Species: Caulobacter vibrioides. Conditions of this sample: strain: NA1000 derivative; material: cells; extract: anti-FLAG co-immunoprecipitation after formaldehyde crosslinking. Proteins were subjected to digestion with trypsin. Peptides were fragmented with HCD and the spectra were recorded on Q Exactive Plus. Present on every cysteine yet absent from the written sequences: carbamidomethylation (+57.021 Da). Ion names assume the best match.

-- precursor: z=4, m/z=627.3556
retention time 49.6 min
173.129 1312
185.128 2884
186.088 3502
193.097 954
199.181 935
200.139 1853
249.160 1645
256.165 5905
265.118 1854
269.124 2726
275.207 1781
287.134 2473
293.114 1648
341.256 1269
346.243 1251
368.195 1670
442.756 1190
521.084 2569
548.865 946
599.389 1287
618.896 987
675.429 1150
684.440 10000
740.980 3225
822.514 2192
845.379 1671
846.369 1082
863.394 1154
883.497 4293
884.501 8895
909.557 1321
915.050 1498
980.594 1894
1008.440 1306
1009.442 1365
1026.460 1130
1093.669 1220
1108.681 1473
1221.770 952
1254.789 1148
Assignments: 275.207 (y2) | 346.243 (y3) | 548.865 (y10^2) | 599.389 (y11^2) | 1254.789 (y12) | 684.440 (y13^2) | 740.980 (y14^2) | 822.514 (y15^2) | 915.050 (y17^2) | 186.088 (b2) | 287.134 (b3) | 863.394 (b8) | 1026.460 (b9) | 618.896 (y12-H2O^2) | 675.429 (y13-H2O^2) | 269.124 (b3-H2O) | 368.195 (b4-H2O) | 845.379 (b8-H2O) | 846.369 (b8-NH3) | 1008.440 (b9-H2O) | 1009.442 (b9-NH3) | 185.128 (int(IA)) | 200.139 (int(AK)) | 265.118 (int(YE-CO)) | 293.114 (int(YE))
Call: ANTVYEGQYLLGTSIARPLIAKK
Certainty: 99%
Elemental formula: C114H188N30O33; Calculated mass: 2505.3955 Da; Mass error: -0.9 ppm; Matched intensity: 59%; Cleavages seen: 11 of 22; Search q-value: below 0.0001; Protein match: Argininosuccinate synthase (argG, B8GXL9); Taxon: Caulobacter vibrioides; Precursor neutral mass: 2505.393 Da; Order not fixed by the main ion series: A1-N2, V4-E6, G7-Q8, S14-I20